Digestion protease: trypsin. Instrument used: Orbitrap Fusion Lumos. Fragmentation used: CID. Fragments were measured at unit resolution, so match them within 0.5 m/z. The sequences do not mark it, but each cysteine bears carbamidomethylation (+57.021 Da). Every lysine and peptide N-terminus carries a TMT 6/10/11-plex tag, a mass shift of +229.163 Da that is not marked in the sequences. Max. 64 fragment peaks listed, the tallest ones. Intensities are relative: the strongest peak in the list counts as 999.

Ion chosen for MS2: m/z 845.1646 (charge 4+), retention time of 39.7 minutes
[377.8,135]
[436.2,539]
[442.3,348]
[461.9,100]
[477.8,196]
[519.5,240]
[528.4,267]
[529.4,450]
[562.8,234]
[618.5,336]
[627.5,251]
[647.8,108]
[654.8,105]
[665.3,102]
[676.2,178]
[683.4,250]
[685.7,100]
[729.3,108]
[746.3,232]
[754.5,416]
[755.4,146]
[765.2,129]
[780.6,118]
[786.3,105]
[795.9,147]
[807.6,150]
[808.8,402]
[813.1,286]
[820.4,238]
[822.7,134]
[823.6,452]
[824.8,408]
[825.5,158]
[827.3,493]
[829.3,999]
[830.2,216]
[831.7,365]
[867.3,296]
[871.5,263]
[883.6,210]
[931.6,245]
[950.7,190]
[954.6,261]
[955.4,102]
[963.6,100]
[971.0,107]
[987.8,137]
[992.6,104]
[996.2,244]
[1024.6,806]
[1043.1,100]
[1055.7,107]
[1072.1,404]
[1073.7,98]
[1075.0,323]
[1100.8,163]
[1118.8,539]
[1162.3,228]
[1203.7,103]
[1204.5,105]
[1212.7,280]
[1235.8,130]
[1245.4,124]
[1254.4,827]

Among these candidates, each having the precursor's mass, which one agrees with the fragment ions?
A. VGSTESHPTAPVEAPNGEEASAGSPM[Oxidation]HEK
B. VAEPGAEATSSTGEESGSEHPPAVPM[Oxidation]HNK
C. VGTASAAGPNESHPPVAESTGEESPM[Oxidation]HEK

Answer: B
b and y ions that find a matching peak: 3 for A, 28 for B and 4 for C.

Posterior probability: 99%
Ions assigned: {"y5 2+": 436.2, "b3": 529.4, "y9 2+": 618.5, "y3": 627.5, "b5": 683.4, "b6": 754.5, "b6 M+1": 755.4, "y21 3+": 808.8, "b15 2+ or y13 2+": 823.6, "y14 2+ or b16 2+": 867.3, "y5": 871.5, "b7": 883.6, "y15 2+": 931.6, "b8": 954.6, "y16 2+": 996.2, "y17 2+": 1024.6, "b9": 1055.7, "b20 2+": 1072.1, "y18 2+": 1075.0, "y19 2+": 1118.8, "y20 2+": 1162.3, "y21 2+": 1212.7, "y9": 1235.8, "b24-H2O 2+": 1245.4, "b24 2+": 1254.4}